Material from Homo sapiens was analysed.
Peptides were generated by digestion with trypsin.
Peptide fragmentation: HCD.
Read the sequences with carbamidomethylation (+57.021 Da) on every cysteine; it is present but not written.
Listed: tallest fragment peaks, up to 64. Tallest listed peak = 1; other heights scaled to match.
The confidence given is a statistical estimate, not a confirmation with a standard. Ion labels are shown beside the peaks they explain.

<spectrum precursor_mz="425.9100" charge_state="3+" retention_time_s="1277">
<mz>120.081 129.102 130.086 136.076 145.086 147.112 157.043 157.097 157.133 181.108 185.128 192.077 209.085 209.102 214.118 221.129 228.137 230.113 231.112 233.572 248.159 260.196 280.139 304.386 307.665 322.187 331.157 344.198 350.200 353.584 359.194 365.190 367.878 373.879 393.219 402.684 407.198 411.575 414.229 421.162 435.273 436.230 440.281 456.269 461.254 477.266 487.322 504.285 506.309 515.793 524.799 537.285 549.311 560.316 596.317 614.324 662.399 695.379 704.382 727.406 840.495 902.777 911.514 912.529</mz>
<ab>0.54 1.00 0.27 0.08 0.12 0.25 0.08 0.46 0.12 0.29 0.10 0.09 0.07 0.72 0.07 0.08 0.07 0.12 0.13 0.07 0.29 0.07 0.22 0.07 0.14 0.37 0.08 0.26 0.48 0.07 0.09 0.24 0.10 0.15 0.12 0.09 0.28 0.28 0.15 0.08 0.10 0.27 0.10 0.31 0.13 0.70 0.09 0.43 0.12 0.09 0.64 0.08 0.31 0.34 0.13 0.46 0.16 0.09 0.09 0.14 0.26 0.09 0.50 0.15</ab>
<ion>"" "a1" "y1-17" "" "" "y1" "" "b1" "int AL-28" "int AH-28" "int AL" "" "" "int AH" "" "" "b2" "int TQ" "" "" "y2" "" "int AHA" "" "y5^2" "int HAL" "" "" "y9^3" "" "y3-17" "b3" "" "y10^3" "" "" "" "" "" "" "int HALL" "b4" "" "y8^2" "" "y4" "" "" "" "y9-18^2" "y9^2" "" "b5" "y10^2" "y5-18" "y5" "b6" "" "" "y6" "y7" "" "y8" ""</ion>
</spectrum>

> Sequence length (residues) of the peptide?
Residue count: 11.

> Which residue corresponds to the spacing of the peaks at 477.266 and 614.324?
The residue matching the gap of 137.058 is histidine (H), residue mass 137.059.

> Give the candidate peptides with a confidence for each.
{"(carb)-LAHALLHTQTK": "secure"}